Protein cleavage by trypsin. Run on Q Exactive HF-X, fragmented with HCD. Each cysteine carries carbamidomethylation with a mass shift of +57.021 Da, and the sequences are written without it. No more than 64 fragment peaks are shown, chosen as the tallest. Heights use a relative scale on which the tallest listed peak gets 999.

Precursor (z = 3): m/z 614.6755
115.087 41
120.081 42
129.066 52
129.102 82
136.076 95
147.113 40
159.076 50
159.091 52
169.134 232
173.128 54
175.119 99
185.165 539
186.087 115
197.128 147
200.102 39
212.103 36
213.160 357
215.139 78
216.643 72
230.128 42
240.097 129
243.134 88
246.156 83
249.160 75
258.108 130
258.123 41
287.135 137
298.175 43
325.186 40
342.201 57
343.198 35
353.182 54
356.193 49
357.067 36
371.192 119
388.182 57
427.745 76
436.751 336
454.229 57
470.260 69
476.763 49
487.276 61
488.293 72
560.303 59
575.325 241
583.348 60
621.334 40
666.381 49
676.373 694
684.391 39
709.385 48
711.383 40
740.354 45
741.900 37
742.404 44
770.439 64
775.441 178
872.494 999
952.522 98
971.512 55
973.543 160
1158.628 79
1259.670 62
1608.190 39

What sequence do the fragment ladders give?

A precursor at m/z 614.6755 with charge 3+ means a neutral mass of 1841.005 Da.

y ions in order from the C-terminus, measured from water plus a proton (19.018):
y1 175.119: +156.101 = R
y2 246.156: +71.037 = A
y 488.293: +242.137 = possibly E + L/I, or K + N
y 575.325: +87.032 = S
y 676.373: +101.048 = T
y 775.441: +99.068 = V
y 872.494: +97.053 = P
y 973.543: +101.049 = T
y 1158.628: +185.085 = possibly A + N, or G + Q
y 1259.670: +101.042 = T
Mass difference, last y ion to MH+: 582.34 = an unassigned stretch

b ions in order from the N-terminus, measured from a proton (1.007):
b2 213.160: +212.153 = possibly L/I + V
b3 342.201: +129.041 = E
b4 470.260: +128.059 = Q
b5 583.348: +113.088 = L/I
b6 684.391: +101.043 = T

Combined: <gap 212.153>EQLT<gap 185.085>TPVTS<gap 242.137>AR. These steps give only the mass of each gap. I and L are not distinguished.

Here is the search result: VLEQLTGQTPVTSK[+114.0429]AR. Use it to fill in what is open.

212.153 Da is VL, whose residues add up to 212.152.
185.085 Da is GQ, whose residues add up to 185.080.
242.137 Da is K[+114.0429], whose residues add up to 242.138.
The whole peptide comes to 1841.001 Da, against 1841.005 measured.

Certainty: 0.99
What each peak is:
- int. TG, 159.076
- int. PV-CO, 169.134
- y1, 175.119
- a2, 185.165
- int. GQ, 186.087
- int. PV, 197.128
- b2, 213.160
- int. LT, 215.139
- int. EQ-H2O, 240.097
- int. LE, 243.134
- y2, 246.156
- int. EQ, 258.108
- int. TGQ, 287.135
- int. TPV, 298.175
- int. QLT-H2O, 325.186
- b3, 342.201
- int. QLT, 343.198
- int. LEQ-H2O, 353.182
- int. LEQ, 371.192
- int. TGQT, 388.182
- y7-H2O++, 427.745
- y7++, 436.751
- b4, 470.260
- y8++, 487.276
- y3, 488.293
- y4, 575.325
- b5, 583.348
- y11-H2O++, 621.334
- b6-H2O, 666.381
- y5, 676.373
- b6, 684.391
- y13-H2O++, 741.900
- y13-H2O++ M+1, 742.404
- y6, 775.441
- y7, 872.494
- y8, 973.543
- y10, 1158.628
- y11, 1259.670